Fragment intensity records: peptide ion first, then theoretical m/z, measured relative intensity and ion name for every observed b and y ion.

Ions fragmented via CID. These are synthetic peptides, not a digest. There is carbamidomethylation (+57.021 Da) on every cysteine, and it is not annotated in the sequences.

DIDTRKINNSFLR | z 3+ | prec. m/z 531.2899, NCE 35
175.12: 69 y1
229.12: 92 b2
261.66: 11 y4++
288.20: 34 y2
344.15: 34 b3
365.20: 23 b6++
421.74: 92 b7++
432.24: 23 y7++
435.27: 138 y3
445.19: 23 b4
478.76: 34 b8++
496.29: 80 y8++
522.30: 367 y4
574.34: 69 y9++
579.30: 23 b10++
601.29: 34 b5
624.86: 666 y10++
636.35: 253 y5
652.83: 34 b11++
682.38: 999 y11++
709.38: 11 b12++
729.39: 138 b6
750.39: 207 y6
842.47: 23 b7
863.47: 23 y7
956.52: 11 b8

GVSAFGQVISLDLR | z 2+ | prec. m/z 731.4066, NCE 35
288.20: 130 y2
403.23: 80 y3
462.23: 50 b5
516.31: 90 y4
574.33: 10 y10++
603.35: 210 y5
609.85: 20 y11++
647.31: 50 b7
653.36: 40 y12++
702.90: 999 y13++
716.43: 150 y6
746.38: 30 b8
815.50: 70 y7
859.47: 150 b9
943.56: 20 y8
946.50: 60 b10
1000.58: 110 y9
1059.58: 80 b11
1147.65: 40 y10
1174.61: 30 b12
1287.69: 20 b13

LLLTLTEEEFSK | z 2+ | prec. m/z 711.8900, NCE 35
227.18: 150 b2
234.14: 40 y2
340.26: 90 b3
381.21: 100 y3
441.31: 180 b4
491.74: 30 y8++
510.26: 130 y4
542.26: 20 y9++
554.39: 180 b5
598.81: 270 y10++
639.30: 160 y5
655.44: 90 b6
768.34: 310 y6
784.48: 30 b7
869.39: 999 y7
913.52: 50 b8
982.47: 390 y8
1042.57: 50 b9
1083.52: 559 y9
1189.64: 50 b10
1196.60: 519 y10
1276.67: 30 b11
1309.69: 10 y11

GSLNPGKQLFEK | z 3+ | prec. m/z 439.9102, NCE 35
145.06: 20 b2
212.12: 10 y3++
258.14: 40 b3
327.68: 20 b7++
332.69: 10 y5++
391.71: 130 b8++
396.73: 20 y6++
423.22: 100 y3
425.25: 20 y7++
530.79: 999 y9++
536.31: 70 y4
586.31: 20 b11++
587.33: 250 y10++
664.37: 40 y5

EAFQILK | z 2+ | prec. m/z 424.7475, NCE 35
147.11: 605 y1
260.20: 696 y2
324.71: 394 y5++
373.28: 999 y3
501.34: 363 y4
648.41: 151 y5
702.38: 91 b6